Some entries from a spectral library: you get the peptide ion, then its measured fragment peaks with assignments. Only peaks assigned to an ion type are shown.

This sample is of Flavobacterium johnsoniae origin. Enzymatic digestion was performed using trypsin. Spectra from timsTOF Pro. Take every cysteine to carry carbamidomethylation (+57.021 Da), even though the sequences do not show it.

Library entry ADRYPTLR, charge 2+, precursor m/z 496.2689
243.6549   0.02 = y4++
302.1457   0.02 = b5++
315.1760   0.01 = a3
326.1442   0.03 = b3-NH3
372.2177   0.03 = y3-NH3
389.2544   0.02 = y3
452.2410   0.02 = y7-NH3++
460.7533   0.02 = y7++
486.3015   0.14 = y4
487.2659   0.01 = prec-H2O++
649.3726   0.04 = y5
676.3386   0.03 = a6
704.3409   0.02 = b6
788.4427   0.03 = y6-NH3
805.4597   0.08 = y6
903.4658   0.02 = y7-NH3
991.5330   1.00 = prec
Certainty: 99%

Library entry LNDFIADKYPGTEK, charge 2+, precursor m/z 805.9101
276.1521   0.10 = y2
326.1321   0.10 = b3-NH3
343.1588   0.39 = b3
359.1928   0.12 = y3-H2O
377.1436   0.17 = int(NDF)
462.2352   0.19 = a4
490.2300   0.35 = b4
513.2638   0.41 = y5-H2O
531.2800   1.00 = y5
692.3387   0.63 = y12++
749.3547   0.13 = y13++
789.3842   0.14 = b7
822.4296   0.12 = y7
1008.5023   0.65 = y9
Certainty: 99%